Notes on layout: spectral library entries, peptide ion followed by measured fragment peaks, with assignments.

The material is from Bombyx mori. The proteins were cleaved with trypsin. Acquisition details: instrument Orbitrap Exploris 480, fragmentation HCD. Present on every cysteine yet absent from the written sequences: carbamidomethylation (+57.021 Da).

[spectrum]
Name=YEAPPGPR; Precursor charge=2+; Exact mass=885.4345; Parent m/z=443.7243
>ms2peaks
• 101.071 — 8.3
• 102.055 — 13.8 imm E
• 110.071 — 20.3
• 112.087 — 4.5 imm R-NH3
• 120.081 — 18.4
• 128.108 — 3.9
• 129.066 — 3.8
• 129.102 — 35.8
• 130.086 — 15.3
• 133.043 — 3.9
• 133.061 — 5.6
• 136.076 — 100.0 imm Y
• 141.102 — 26.3 int. AP-CO
• 147.113 — 23.3
• 149.045 — 3.9
• 157.133 — 8.3
• 158.118 — 6.9
• 169.097 — 14.7 int. AP
• 169.134 — 4.5
• 173.129 — 4.3
• 175.119 — 25.1 y1
• 185.129 — 5.5
• 185.165 — 11.0
• 200.103 — 4.5
• 202.086 — 6.3
• 217.134 — 13.4
• 221.084 — 7.1
• 230.114 — 5.1
• 239.094 — 8.5
• 245.129 — 3.8
• 262.154 — 16.1 y5++
• 265.118 — 37.3 a2
• 265.647 — 3.6
• 275.125 — 6.0
• 281.129 — 4.3
• 285.135 — 5.1
• 288.204 — 3.9
• 293.114 — 33.7 b2
• 294.182 — 5.9
• 298.155 — 6.9
• 314.140 — 5.8
• 329.195 — 5.2 y3
• 392.171 — 5.8
• 408.214 — 25.8
• 411.672 — 5.0
• 426.247 — 29.5 y4
• 431.242 — 14.0
• 441.226 — 4.8
• 490.240 — 3.9
• 497.249 — 16.8
• 506.275 — 4.5 y5-NH3
• 523.300 — 39.5 y5
• 534.305 — 5.5
• 571.299 — 5.7
• 572.267 — 4.4
• 594.338 — 45.5 y6
• 618.306 — 4.9
• 648.273 — 5.3
• 675.324 — 7.4
• 718.366 — 29.6
• 723.381 — 14.0 y7
• 783.402 — 8.1
• 799.393 — 5.1
• 815.432 — 6.1
Estimated confidence: 99%

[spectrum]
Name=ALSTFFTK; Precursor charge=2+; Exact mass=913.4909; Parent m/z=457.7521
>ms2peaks
• 102.055 — 2.3
• 110.071 — 4.2
• 116.071 — 2.3
• 120.081 — 53.5 imm F
• 128.107 — 2.1
• 129.102 — 19.2 y1-H2O
• 130.087 — 9.5 y1-NH3
• 136.076 — 7.0
• 147.113 — 18.5 y1
• 154.098 — 2.1
• 157.134 — 100.0 a2
• 173.129 — 4.9 int. LS-CO
• 175.119 — 5.2
• 185.129 — 20.3 b2
• 189.088 — 3.9 int. ST
• 199.072 — 2.1
• 201.124 — 3.5 int. LS
• 204.135 — 2.4
• 209.056 — 5.9
• 217.082 — 13.3
• 221.129 — 3.0
• 227.067 — 55.9
• 227.112 — 2.2
• 228.287 — 2.7
• 230.151 — 4.3 y2-H2O
• 233.165 — 6.7
• 244.093 — 3.4
• 245.077 — 70.2
• 248.161 — 20.3 y2
• 249.124 — 6.6
• 267.149 — 3.7 int. FF-CO
• 283.145 — 5.9
• 294.144 — 3.1
• 294.183 — 5.8
• 295.145 — 3.8 int. FF
• 312.156 — 20.8
• 318.146 — 21.4 int. STF-H2O
• 322.142 — 3.3
• 330.166 — 29.1
• 336.157 — 8.7 int. STF
• 340.151 — 25.8
• 344.197 — 2.5
• 351.205 — 2.2
• 358.162 — 11.6
• 386.182 — 2.9
• 395.230 — 18.4 y3
• 396.186 — 2.3
• 451.265 — 2.2
• 453.250 — 2.3
• 455.229 — 2.9
• 462.274 — 3.3
• 483.226 — 2.2 int. STFF
• 499.265 — 2.1
• 542.299 — 10.4 y4
• 566.288 — 4.2
• 584.263 — 2.2
• 594.327 — 2.1
• 636.295 — 3.1
• 643.351 — 6.7 y5
• 644.346 — 2.8
• 694.357 — 2.1
• 712.371 — 5.1 y6-H2O
• 730.378 — 40.0 y6
• 740.371 — 3.8
Estimated confidence: 99%